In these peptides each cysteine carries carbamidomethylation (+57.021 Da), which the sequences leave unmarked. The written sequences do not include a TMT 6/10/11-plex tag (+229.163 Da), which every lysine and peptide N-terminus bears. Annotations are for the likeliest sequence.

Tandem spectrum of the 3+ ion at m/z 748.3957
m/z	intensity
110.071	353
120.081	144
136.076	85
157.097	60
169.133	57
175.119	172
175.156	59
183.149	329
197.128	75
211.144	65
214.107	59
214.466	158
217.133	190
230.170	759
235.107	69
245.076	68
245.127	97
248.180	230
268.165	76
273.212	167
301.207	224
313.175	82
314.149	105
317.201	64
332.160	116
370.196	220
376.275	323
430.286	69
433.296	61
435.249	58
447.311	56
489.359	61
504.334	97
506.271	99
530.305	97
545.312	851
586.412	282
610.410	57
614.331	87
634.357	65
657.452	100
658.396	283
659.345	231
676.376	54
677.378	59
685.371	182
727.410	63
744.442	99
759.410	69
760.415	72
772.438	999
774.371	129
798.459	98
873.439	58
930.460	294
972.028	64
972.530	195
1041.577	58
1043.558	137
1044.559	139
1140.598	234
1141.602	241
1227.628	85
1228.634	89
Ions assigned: 772.438 = b5, 545.312 = b3, 230.170 = tag ion, 930.460 = y8, 658.396 = b4, 1141.602 = y10 13C, 1140.598 = y10, 659.345 = y5, 175.119 = y1, 120.081 = imm. F, 774.371 = y6, 332.160 = internal-PFS, 314.149 = internal-PFS-H2O, 744.442 = a5, 530.305 = y4, 1228.634 = y11 13C, 1227.628 = y11, 268.165 = internal-PIG, 430.286 = b2, 317.201 = b1, 873.439 = y7
Top candidate: SLDINPFSPIGVDEQQVR
P(correct): 0.90
Formula: C96[13C]4H160N25[15N]O32 | Calculated monoisotopic mass: 2242.1797 Da | Error: -6.4 ppm | Intensity explained: 50% | Bonds covered: 13 of 17
Another precursor seems to contribute: TGPEAILELEHM[Oxidation]GLPFSR [z=3] - 506.271 = y4, 614.331 = b4, 676.376 = y6, 685.371 = b5, 798.459 = b6

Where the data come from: The digesting enzyme was trypsin.